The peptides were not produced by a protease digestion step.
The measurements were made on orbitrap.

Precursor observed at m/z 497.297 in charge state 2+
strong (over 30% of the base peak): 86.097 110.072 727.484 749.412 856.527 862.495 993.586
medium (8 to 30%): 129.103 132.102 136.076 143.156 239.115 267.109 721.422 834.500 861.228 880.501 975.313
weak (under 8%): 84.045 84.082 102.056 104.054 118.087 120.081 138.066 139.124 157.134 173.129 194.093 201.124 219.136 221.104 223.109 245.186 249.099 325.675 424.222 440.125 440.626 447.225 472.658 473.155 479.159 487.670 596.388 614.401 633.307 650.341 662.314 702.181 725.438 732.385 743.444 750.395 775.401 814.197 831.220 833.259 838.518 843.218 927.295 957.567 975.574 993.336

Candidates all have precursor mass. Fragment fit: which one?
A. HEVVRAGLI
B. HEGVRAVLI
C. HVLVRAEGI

B, namely HEGVRAVLI.

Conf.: high, 99%
Fragment matches: 84.045 [Imm-E-H2O] | 86.097 [Imm-L/I] | 102.056 [Imm-E] | 110.072 [Imm-H] | 132.102 [y1+] | 239.115 [a2+] | 245.186 [y2+] | 249.099 [b2-H2O+] | 267.109 [b2+] | 325.675 [b6++] | 633.307 [b6-NH3+] | 650.341 [b6+] | 727.484 [y7+] | 732.385 [b7-NH3+] | 749.412 [b7+] | 834.500 [a8+] | 838.518 [y8-H2O+] | 856.527 [y8+] | 862.495 [b8+] | 993.586 [parent+]